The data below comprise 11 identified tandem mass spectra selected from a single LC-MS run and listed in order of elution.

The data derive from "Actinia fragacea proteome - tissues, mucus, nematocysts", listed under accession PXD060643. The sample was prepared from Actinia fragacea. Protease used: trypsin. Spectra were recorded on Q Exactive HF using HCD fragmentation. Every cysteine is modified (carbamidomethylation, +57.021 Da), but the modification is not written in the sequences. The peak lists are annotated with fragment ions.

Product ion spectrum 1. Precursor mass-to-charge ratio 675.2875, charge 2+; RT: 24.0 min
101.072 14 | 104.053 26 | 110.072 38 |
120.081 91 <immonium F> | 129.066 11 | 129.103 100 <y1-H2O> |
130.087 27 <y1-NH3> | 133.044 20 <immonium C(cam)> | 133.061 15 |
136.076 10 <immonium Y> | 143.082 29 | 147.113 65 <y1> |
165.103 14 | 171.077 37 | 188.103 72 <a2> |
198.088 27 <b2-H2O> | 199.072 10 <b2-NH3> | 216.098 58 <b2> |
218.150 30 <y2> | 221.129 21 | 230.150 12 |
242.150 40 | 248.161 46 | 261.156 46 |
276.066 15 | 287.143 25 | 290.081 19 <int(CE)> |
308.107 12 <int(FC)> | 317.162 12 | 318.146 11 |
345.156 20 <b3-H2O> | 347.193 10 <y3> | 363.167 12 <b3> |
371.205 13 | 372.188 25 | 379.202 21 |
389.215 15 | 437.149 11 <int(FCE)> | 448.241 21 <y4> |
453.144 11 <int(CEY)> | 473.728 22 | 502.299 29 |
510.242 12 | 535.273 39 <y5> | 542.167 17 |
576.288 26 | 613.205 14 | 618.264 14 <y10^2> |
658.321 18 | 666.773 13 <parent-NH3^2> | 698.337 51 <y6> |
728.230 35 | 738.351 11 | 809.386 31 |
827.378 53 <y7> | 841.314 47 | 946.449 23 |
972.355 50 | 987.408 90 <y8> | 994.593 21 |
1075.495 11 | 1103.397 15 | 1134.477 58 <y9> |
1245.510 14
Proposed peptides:
1. NTFCEYSTEAK, 0.99
PTMs: only the fixed ones | Molecular formula: C57H84N14O22S | Calculated mass: 1348.5605 Da | Precursor error: -0.1 ppm | Protein match: Uncharacterized protein LOC116296574 isoform X2 (LOC116296574, A0A6P8I647) | Residues: 54-64 | Precursor neutral mass: 1348.560 Da | Order not shown by the fragments: none
Apparently also in the isolation window: DCEHADIMMTK (2+), giving y2 248.16, b2 276.07, y3 379.20, y4 510.24, b4 542.17, b5 613.21, b6 728.23, y6 738.35, y7 809.39, b7 841.31, y8 946.45, b8 972.36, y9 1075.50, b9 1103.40

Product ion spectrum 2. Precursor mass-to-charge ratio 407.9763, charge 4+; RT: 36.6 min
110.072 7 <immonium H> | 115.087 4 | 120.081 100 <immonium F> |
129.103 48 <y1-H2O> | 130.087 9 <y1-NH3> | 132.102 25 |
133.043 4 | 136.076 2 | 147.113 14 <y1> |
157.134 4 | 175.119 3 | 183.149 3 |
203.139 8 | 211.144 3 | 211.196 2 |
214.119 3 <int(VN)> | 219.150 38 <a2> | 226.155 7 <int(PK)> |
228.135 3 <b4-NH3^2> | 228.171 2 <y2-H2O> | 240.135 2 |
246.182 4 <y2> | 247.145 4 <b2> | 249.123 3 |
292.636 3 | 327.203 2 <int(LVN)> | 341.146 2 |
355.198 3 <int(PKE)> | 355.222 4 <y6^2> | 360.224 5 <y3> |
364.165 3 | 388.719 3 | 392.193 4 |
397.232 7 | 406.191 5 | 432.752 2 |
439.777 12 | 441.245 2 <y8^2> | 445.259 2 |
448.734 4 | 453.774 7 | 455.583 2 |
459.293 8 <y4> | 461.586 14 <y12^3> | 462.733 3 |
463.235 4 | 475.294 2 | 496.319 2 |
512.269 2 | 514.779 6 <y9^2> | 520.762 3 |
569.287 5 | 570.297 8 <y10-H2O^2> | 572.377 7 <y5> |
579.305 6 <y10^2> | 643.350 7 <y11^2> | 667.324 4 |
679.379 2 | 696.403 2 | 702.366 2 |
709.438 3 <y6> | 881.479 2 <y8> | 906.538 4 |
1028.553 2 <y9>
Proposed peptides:
1. FVPKEFGDHLVNVK, 0.99
PTMs: none | Molecular formula: C77H117N19O20 | Calculated mass: 1627.8722 Da | Precursor error: +2.4 ppm | Protein match: Filamin-A-like (LOC116305872, A0A6P8IWE9) | Residues: 2697-2710 | Precursor neutral mass: 1627.876 Da | Order not shown by the fragments: F1-V2, G7-D8

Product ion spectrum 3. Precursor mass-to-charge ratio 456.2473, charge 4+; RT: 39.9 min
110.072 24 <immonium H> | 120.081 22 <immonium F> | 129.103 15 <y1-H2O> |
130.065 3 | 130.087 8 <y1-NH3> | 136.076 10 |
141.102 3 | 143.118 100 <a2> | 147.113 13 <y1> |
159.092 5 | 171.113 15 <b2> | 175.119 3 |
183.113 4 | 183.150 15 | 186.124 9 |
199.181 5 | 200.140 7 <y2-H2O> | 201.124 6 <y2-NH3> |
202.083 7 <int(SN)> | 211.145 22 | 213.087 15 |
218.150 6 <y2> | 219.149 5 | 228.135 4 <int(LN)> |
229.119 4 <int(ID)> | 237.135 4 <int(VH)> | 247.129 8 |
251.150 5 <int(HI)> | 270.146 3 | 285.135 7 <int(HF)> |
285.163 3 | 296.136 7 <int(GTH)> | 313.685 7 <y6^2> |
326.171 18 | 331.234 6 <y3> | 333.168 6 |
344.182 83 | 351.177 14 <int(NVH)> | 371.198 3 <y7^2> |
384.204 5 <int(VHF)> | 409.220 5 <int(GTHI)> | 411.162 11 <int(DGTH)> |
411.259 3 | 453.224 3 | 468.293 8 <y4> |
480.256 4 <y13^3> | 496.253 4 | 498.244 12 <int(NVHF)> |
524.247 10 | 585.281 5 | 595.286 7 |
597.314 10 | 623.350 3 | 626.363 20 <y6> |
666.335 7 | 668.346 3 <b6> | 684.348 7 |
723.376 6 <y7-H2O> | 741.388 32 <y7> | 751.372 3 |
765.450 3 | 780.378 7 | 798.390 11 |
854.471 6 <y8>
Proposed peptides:
1. GLNVHFVSNIDGTHIAK, 0.99
PTMs: none | Molecular formula: C81H128N24O24 | Calculated mass: 1820.9533 Da | Precursor error: +3.7 ppm | Protein match: Glucose-6-phosphate isomerase (LOC116289815, A0A6P8HIW4) | Residues: 190-206 | Precursor neutral mass: 1820.960 Da | Order not shown by the fragments: G1-L2, N3-V4, H5-F6, V7-N9, G12-T13

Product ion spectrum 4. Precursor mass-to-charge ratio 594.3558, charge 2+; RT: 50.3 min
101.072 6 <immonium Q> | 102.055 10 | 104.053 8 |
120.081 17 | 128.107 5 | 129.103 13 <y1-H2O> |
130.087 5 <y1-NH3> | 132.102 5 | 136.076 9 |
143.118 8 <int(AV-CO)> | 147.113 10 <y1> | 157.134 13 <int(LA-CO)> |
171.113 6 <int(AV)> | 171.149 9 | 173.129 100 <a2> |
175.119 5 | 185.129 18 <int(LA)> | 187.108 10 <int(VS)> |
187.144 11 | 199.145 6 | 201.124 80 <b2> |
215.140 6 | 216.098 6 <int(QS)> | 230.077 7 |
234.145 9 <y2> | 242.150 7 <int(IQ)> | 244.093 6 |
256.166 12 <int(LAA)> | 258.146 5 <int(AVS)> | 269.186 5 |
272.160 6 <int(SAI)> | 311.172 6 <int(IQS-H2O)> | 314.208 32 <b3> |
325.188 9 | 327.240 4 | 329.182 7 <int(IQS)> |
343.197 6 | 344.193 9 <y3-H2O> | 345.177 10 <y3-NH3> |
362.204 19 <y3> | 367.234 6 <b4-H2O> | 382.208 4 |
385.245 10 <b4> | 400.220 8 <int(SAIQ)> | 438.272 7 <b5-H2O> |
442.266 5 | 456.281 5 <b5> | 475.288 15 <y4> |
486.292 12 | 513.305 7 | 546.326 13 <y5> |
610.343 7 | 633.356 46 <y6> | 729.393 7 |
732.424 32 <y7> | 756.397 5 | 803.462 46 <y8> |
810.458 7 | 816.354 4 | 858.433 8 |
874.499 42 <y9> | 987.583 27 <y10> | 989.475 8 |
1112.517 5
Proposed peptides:
1. SILAAVSAIQSK, 0.99
PTMs: none | Molecular formula: C52H94N14O17 | Calculated mass: 1186.6921 Da | Precursor error: +4.1 ppm | Protein match: Dynactin subunit 2-B-like (LOC116301145, A0A6P8IH23) | Residues: 255-266 | Precursor neutral mass: 1186.697 Da | Order not shown by the fragments: S1-I2
Apparently also in the isolation window: VTMEGWPEIK (2+), giving y4 486.29, y6 729.39, y7 858.43, y8 989.48

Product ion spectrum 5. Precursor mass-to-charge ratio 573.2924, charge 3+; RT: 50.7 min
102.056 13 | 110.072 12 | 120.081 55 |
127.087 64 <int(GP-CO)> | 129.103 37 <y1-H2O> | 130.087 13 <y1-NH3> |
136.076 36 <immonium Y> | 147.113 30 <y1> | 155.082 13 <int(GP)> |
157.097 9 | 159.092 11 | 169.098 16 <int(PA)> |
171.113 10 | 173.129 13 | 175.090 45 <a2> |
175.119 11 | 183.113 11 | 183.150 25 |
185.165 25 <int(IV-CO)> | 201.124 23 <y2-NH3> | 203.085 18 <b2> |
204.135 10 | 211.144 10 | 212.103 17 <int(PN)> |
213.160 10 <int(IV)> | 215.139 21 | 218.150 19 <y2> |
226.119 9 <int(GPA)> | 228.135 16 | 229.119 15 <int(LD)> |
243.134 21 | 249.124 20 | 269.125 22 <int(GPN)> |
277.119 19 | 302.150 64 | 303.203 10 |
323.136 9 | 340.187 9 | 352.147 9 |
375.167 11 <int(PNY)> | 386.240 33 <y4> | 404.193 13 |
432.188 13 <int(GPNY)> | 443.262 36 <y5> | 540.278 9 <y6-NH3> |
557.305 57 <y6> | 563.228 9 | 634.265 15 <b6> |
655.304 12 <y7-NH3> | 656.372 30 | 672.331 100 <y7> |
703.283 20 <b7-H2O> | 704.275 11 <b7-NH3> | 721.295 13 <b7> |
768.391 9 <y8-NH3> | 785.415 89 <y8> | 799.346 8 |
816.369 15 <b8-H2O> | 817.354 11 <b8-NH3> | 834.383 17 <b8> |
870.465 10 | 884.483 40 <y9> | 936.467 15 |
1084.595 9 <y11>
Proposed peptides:
1. AMGPNYSIVLDNGPAAK, 0.99
PTMs: none | Molecular formula: C75H120N20O24S | Calculated mass: 1716.8505 Da | Precursor error: +2.8 ppm | Protein match: Aminopeptidase W07G4.4 (LOC116302420, A0A6P8IMG4) | Residues: 384-400 | Precursor neutral mass: 1716.855 Da | Order not shown by the fragments: A1-M2, G3-Y6, P14-A15

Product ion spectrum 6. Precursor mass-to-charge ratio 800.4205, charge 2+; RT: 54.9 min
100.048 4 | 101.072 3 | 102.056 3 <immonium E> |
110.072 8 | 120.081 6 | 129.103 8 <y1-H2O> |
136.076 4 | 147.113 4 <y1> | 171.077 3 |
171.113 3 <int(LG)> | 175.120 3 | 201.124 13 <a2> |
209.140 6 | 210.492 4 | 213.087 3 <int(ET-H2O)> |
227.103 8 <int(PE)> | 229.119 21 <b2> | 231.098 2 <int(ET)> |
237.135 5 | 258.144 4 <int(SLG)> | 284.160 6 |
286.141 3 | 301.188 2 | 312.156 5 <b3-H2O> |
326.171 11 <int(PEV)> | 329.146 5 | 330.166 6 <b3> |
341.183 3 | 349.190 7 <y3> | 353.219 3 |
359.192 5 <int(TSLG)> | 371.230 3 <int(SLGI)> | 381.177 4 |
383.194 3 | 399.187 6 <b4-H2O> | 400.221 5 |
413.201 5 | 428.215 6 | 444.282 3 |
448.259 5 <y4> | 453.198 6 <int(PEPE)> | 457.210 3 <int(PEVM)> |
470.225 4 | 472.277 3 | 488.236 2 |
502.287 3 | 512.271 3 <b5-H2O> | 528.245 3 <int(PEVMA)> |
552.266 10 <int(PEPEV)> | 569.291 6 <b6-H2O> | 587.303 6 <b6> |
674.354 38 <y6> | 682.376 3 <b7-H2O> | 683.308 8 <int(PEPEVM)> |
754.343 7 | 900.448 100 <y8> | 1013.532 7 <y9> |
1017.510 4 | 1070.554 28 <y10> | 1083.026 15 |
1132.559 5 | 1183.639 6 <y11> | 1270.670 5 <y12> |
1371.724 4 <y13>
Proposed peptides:
1. VETSLGIPEPEVMAK, 0.99
PTMs: none | Molecular formula: C70H118N16O24S | Calculated mass: 1598.8226 Da | Precursor error: +2.4 ppm | Protein match: Protein FAM114A2-like (LOC116308794, A0A6P8J5Y7) | Residues: 293-307 | Precursor neutral mass: 1598.826 Da | Order not shown by the fragments: V1-E2, P8-E9, P10-E11, M13-A14

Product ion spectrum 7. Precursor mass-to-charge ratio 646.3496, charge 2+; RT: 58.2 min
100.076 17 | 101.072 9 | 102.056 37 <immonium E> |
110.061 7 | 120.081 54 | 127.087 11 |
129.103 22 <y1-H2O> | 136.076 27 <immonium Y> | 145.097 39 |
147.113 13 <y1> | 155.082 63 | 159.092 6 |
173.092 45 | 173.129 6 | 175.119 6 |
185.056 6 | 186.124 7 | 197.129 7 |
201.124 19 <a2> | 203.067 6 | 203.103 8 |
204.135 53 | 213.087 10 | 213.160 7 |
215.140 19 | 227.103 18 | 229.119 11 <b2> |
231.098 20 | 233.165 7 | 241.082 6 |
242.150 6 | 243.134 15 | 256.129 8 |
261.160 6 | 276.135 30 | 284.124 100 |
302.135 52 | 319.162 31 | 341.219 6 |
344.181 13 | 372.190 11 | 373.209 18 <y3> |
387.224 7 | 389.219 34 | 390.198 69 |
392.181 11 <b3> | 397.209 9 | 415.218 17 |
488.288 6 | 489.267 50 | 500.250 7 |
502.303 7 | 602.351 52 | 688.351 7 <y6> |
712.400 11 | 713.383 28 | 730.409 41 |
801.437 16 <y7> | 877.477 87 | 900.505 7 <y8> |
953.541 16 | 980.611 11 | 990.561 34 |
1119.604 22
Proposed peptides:
1. DLYVLVTDPEK, 0.90
PTMs: none | Molecular formula: C59H94N12O20 | Calculated mass: 1290.6707 Da | Precursor error: +10.8 ppm | Protein match: Sorting nexin-30-like (LOC116300180, A0A6P8IBU1) | Residues: 76-86 | Precursor neutral mass: 1290.685 Da | Order not shown by the fragments: D1-L2, V6-D8, P9-E10

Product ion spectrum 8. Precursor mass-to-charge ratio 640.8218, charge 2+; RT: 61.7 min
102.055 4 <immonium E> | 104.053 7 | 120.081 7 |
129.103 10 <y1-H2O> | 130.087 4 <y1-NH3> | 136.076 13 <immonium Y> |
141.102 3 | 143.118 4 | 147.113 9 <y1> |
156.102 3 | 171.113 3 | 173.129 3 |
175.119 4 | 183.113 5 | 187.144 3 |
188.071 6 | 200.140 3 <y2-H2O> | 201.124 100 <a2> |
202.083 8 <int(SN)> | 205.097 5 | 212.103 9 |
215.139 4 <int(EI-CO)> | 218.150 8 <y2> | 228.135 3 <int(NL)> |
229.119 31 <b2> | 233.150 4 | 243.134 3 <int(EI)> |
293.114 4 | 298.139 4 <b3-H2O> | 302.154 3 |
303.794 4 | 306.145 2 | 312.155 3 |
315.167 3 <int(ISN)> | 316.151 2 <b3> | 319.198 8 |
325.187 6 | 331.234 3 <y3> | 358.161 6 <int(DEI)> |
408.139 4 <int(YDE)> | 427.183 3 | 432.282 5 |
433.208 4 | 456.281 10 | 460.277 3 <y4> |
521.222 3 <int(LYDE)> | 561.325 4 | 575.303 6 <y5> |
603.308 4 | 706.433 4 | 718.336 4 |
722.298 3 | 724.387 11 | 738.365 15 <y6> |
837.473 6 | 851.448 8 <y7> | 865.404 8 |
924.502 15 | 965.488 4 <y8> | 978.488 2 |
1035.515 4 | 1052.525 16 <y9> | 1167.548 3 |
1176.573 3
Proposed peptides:
1. DISNLYDEIAK, 0.99
PTMs: none | Molecular formula: C56H89N13O21 | Calculated mass: 1279.6296 Da | Precursor error: -0.4 ppm | Protein match: Talin-2-like (LOC116304195, A0A6P8IU60) | Residues: 1915-1925 | Precursor neutral mass: 1279.629 Da | Order not shown by the fragments: D1-I2

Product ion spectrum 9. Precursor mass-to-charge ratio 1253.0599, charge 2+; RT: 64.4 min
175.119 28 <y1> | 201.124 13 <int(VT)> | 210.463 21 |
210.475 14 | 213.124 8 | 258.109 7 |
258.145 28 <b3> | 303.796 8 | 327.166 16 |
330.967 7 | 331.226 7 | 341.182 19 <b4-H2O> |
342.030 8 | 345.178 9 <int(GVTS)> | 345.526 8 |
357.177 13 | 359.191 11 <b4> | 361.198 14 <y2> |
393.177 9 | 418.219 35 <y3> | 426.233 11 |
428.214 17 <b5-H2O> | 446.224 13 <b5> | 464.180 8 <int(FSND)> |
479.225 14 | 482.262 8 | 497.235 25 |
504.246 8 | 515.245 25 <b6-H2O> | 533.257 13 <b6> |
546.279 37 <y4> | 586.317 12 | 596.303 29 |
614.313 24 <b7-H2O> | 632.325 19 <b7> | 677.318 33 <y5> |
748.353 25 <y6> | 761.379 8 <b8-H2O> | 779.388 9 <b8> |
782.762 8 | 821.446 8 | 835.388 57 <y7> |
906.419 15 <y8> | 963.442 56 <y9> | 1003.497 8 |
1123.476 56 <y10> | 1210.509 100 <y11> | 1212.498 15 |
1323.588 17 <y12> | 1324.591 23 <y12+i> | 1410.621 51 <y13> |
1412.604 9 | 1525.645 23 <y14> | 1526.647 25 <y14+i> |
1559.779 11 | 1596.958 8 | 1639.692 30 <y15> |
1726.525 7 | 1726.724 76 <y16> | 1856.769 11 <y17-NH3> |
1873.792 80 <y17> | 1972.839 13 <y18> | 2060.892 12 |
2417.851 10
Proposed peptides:
1. TGVTSSVFSNDSLSCGASAMQGWR, 0.99
PTMs: only the fixed ones | Molecular formula: C103H161N31O38S2 | Calculated mass: 2504.1060 Da | Precursor error: -0.3 ppm | Protein match: protein-serine/threonine phosphatase (LOC116293605, A0A6P8HKL3) | Residues: 10-33 | Precursor neutral mass: 2504.105 Da | Order not shown by the fragments: T1-V3

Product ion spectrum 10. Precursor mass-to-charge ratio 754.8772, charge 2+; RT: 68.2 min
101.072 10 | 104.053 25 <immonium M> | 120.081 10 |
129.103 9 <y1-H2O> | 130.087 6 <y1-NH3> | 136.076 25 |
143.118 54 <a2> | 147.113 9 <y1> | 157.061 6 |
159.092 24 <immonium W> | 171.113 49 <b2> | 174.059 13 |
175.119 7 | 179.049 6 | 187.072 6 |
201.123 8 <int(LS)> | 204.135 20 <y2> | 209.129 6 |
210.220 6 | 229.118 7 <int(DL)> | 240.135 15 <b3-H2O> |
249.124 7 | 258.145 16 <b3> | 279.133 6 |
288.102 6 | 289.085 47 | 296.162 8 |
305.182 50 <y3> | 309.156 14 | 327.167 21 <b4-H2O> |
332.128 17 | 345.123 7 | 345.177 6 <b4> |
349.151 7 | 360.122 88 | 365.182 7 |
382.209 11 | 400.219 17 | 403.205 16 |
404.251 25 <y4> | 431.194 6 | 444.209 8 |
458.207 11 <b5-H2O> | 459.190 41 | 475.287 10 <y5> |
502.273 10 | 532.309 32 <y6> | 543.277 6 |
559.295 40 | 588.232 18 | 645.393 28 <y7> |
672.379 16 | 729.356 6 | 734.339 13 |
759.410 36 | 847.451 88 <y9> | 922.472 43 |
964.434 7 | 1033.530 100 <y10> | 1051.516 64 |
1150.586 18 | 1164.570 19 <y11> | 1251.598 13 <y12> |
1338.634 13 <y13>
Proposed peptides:
1. GLSSMWSDLGAVTGK, 0.99
PTMs: none | Molecular formula: C65H105N17O22S | Calculated mass: 1507.7341 Da | Precursor error: +3.8 ppm | Protein match: Integrin beta (LOC116295643, A0A6P8I3A9) | Residues: 327-341 | Precursor neutral mass: 1507.740 Da | Order not shown by the fragments: G1-L2, S7-D8

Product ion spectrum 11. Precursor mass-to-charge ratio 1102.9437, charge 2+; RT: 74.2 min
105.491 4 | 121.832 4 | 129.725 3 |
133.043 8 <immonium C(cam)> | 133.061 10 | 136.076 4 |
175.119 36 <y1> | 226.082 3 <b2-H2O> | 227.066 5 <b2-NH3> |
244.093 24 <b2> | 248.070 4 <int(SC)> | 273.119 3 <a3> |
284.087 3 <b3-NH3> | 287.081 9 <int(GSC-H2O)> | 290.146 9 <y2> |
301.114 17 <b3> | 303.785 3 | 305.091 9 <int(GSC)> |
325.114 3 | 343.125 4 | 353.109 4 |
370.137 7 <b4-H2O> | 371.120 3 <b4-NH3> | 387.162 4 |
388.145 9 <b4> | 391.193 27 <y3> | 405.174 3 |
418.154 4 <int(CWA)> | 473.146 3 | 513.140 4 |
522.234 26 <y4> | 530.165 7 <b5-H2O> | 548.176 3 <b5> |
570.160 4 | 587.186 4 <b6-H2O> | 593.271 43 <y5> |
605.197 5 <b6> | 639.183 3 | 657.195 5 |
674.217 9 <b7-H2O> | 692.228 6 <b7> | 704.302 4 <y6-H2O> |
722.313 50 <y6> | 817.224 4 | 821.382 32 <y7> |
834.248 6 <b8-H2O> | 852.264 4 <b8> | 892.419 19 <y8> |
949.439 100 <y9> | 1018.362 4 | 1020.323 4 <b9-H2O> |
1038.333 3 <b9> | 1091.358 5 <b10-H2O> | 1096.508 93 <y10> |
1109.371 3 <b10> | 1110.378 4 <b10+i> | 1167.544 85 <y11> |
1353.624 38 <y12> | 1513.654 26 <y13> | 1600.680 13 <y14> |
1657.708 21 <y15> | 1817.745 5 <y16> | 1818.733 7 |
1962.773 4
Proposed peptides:
1. DQGSCGSCWAFGAVEAMTDR, 0.99
PTMs: only the fixed ones | Molecular formula: C89H133N27O33S3 | Calculated mass: 2203.8721 Da | Precursor error: +0.3 ppm | Protein match: Cathepsin B-like (LOC116293307, A0A6P8HVF3) | Residues: 102-121 | Precursor neutral mass: 2203.873 Da | Order not shown by the fragments: D1-Q2